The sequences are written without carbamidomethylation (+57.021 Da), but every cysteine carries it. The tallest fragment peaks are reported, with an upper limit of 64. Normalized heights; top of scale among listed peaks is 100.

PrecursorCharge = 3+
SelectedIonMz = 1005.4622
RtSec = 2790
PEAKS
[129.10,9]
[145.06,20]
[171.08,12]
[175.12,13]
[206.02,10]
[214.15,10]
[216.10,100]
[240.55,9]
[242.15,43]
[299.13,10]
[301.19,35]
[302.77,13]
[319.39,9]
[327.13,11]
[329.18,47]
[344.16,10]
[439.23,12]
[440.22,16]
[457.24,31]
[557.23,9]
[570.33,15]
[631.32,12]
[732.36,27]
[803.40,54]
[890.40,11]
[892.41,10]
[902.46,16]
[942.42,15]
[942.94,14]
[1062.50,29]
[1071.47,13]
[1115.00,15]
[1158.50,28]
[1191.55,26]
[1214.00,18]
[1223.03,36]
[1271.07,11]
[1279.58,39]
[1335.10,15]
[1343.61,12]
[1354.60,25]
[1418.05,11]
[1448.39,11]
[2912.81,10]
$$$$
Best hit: SGALQIESSEETDQGKYECVATNS(+27.99)AGVR (confidence 80%)
Observed mass: 3013.365 Da
Assigned peaks: 145.06 = b2; 175.12 = y1; 214.15 = int(LQ-CO); 216.10 = b3; 242.15 = int(LQ); 301.19 = a4; 329.18 = b4; 439.23 = b5-H2O; 440.22 = b5-NH3; 457.24 = b5; 570.33 = b6; 631.32 = y6; 732.36 = y7; 803.40 = y8; 902.46 = y9; 942.42 = y17++; 1062.50 = y10; 1071.47 = y19++; 1115.00 = y20++; 1158.50 = y21++; 1191.55 = y11; 1223.03 = y22++; 1271.07 = y23-NH3++; 1279.58 = y23++; 1335.10 = y24-NH3++; 1343.61 = y24++; 1354.60 = y12

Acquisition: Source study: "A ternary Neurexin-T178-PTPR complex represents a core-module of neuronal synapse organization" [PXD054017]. The study covers Mus musculus and Rattus norvegicus. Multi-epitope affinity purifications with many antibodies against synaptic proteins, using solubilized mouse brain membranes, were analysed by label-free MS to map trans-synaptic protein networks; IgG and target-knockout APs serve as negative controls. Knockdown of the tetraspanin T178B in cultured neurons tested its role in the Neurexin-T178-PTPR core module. Experimental condition: genotype: T178B knockdown (shRNA); treatment: affinity purification with anti-PTPRS; method: Q Exactive HF-X, HCD top25. The digest was prepared with trypsin.